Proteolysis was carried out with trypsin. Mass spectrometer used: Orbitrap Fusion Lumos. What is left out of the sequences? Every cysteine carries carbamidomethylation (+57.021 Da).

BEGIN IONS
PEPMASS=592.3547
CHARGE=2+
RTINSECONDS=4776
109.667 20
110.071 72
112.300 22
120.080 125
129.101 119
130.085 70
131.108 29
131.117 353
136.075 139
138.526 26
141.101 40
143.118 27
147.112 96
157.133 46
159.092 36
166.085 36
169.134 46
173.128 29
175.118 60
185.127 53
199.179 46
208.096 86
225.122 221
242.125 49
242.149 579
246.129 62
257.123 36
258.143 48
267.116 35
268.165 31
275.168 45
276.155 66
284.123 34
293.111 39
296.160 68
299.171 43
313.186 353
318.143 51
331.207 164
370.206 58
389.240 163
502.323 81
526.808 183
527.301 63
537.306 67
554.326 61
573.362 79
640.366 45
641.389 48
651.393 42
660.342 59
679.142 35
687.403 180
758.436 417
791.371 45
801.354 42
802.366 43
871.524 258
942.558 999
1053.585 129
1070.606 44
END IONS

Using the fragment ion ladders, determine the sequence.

Precursor record: m/z 592.3547 | charge 2+ | neutral mass 1182.695 Da.

y ladder, starting at 19.018 for water plus a proton, read from the C-terminus:
y1 147.112: +128.094 = K
y2 276.155: +129.043 = E
y3 389.240: +113.085 = L/I
y4 502.323: +113.083 = L/I
y5 573.362: +71.039 = A
y6 687.403: +114.041 = N
y7 758.436: +71.033 = A
y8 871.524: +113.088 = L/I
y9 942.558: +71.034 = A
y10 1070.606: +128.048 = Q
The gap from the last y ion to the whole peptide (MH+) is 113.10, which corresponds to L/I

For the b series, read from the N-terminus and start from a proton (1.007):
b2 242.149: +241.142 = a gap that may be L/I + Q (this step gives no order)
b3 313.186: +71.037 = A

We match the spectrum to LQALANALLEK, calculated mass 1182.697 Da. Telling L from I takes more than these masses.

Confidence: 0.99
Annotated peaks:
ion	m/z
y1-H2O	129.101
y1-NH3	130.085
y1	147.112
internal-AL-CO	157.133
internal-AL	185.127
b2-NH3	225.122
b2	242.149
internal-ANA	257.123
y2-H2O	258.143
y2	276.155
b3-NH3	296.160
internal-LAN	299.171
b3	313.186
internal-ALAN	370.206
y3	389.240
y4	502.323
y10-H2O++	526.808
y10-NH3++	527.301
y5	573.362
y6	687.403
y7	758.436
y8	871.524
y9	942.558
y10-NH3	1053.585
y10	1070.606